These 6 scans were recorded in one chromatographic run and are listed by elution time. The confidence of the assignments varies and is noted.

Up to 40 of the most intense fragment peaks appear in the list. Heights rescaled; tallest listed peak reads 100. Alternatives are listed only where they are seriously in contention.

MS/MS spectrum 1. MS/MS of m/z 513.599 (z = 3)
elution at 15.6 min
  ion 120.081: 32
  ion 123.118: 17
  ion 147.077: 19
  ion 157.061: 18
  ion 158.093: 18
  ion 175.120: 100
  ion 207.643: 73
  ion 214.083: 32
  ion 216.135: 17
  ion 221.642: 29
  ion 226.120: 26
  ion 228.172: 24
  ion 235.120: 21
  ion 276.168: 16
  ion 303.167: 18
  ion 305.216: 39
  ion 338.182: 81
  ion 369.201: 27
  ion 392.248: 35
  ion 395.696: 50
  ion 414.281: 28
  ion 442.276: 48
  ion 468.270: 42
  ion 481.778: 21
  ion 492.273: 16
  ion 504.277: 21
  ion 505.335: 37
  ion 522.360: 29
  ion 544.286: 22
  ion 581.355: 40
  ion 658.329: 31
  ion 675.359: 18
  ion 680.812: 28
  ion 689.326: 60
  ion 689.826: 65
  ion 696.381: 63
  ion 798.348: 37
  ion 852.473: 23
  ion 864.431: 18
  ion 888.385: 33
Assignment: (+304.21)-SLEDDNERTR (strong)
Calculated monoisotopic mass: 1537.7657 Da
Protein: ERC protein 2 (Erc2, Q6PH08)
Fragment assignments: 175.120 -> y1, 276.168 -> y2, 675.359 -> y5, 338.182 -> y5^2, 395.696 -> y6^2, 392.248 -> b1, 505.335 -> b2, 864.431 -> b5, 158.093 -> y1-17, 544.286 -> y4-17, 658.329 -> y5-17, 888.385 -> y7-17, 305.216 -> cleaved tag

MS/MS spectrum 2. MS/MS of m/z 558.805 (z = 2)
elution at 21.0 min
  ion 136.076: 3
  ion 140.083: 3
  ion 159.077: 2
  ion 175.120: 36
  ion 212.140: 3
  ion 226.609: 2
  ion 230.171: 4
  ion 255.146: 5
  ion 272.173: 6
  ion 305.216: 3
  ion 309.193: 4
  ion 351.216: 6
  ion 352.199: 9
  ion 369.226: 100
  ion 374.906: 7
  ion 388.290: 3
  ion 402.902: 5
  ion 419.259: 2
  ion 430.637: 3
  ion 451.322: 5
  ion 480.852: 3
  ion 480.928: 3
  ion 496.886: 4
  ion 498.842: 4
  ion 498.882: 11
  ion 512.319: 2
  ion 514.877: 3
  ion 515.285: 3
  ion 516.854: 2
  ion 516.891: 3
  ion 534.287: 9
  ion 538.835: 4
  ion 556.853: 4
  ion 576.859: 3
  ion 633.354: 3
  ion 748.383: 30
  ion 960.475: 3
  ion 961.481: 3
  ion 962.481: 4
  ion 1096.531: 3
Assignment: (+304.21)-NDVDPPR (moderate)
Fragment assignments: 175.120 -> y1, 272.173 -> y2, 369.226 -> y3, 419.259 -> b1, 534.287 -> b2, 633.354 -> b3, 748.383 -> b4, 255.146 -> y2-17, 351.216 -> y3-18, 352.199 -> y3-17, 305.216 -> cleaved tag

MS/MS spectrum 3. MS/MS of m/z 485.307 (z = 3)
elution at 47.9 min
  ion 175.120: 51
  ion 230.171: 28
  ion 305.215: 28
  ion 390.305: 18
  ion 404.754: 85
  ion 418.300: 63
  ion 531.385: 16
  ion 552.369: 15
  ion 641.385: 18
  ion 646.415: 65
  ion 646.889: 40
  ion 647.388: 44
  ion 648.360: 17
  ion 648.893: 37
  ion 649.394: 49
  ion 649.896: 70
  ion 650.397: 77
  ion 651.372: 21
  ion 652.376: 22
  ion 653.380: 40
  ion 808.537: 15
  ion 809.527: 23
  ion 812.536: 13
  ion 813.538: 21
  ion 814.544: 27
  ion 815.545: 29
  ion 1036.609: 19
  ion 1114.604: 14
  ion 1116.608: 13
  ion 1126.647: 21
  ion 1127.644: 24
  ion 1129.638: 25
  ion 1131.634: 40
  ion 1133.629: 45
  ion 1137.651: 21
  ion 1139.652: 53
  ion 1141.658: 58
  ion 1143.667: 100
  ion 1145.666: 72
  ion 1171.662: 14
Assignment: (+304.21)-ILDSNK(+304.21)R (very weak); alternatively (+304.21)-ILDSK(+304.21)GGR (very weak)
The fragments do not clearly separate these candidates.
Fragment assignments, taking the likeliest candidate: 175.120 -> y1, 404.754 -> y4^2, 1036.609 -> y6, 418.300 -> b1, 531.385 -> b2, 646.415 -> b3, 390.305 -> a1, 305.215 -> cleaved tag

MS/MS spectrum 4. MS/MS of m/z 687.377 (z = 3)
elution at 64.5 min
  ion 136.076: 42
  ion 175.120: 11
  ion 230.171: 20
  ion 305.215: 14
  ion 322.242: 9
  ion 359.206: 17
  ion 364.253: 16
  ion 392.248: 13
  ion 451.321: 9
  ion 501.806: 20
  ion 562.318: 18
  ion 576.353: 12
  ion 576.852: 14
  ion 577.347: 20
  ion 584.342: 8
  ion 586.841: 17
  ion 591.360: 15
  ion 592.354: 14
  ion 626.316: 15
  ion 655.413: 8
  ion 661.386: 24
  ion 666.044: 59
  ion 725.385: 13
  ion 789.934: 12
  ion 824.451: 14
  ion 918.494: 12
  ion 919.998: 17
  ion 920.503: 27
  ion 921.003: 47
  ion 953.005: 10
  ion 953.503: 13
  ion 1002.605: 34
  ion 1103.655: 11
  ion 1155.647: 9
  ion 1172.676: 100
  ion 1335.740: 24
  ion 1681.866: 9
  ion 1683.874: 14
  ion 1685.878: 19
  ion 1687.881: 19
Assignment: (+304.21)-RSNGGESSSRSAEK(+304.21) (very weak); alternatively (+304.21)-M(+15.99)SSYFVNPLYSK(+304.21) (very weak)
The fragments do not clearly separate these candidates.
Fragment assignments, taking the likeliest candidate: 451.321 -> y1, 1155.647 -> y8, 305.215 -> cleaved tag

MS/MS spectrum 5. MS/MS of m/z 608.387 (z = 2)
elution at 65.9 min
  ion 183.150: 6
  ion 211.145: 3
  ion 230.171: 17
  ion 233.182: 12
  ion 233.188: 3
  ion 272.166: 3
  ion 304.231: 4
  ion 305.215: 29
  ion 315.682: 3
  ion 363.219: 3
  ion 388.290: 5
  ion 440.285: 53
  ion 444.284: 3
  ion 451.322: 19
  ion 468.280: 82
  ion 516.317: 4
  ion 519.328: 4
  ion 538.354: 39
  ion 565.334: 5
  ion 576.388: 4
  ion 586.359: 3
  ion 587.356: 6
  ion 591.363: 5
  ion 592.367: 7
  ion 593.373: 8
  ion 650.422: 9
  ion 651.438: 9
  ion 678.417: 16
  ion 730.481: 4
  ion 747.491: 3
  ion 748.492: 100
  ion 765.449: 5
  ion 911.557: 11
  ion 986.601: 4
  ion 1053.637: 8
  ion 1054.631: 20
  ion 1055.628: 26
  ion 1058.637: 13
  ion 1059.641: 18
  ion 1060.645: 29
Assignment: unknown

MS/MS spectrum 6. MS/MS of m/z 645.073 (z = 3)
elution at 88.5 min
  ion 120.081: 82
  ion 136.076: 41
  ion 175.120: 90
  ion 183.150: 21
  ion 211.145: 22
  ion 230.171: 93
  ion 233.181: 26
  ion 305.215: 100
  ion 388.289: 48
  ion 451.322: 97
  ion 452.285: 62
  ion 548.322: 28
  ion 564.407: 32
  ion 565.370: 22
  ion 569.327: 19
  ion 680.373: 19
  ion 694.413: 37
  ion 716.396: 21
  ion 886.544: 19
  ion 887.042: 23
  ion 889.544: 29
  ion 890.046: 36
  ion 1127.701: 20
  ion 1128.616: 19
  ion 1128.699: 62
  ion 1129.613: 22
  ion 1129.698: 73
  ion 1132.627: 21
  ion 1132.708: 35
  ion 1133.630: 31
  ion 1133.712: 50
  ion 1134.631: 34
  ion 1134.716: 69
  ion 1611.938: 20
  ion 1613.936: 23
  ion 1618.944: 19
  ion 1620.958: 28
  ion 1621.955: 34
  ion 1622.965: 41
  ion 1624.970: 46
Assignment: (+304.21)-FLEENK(+304.21)IK(+304.21) (moderate)
Fragment assignments: 451.322 -> y1, 564.407 -> y2, 452.285 -> b1, 565.370 -> b2, 694.413 -> b3, 120.081 -> imm(F), 305.215 -> cleaved tag

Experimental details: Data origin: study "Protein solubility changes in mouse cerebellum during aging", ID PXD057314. Species sampled: Mus musculus. The digesting enzyme was trypsin. These are HCD spectra acquired on Orbitrap Exploris 480.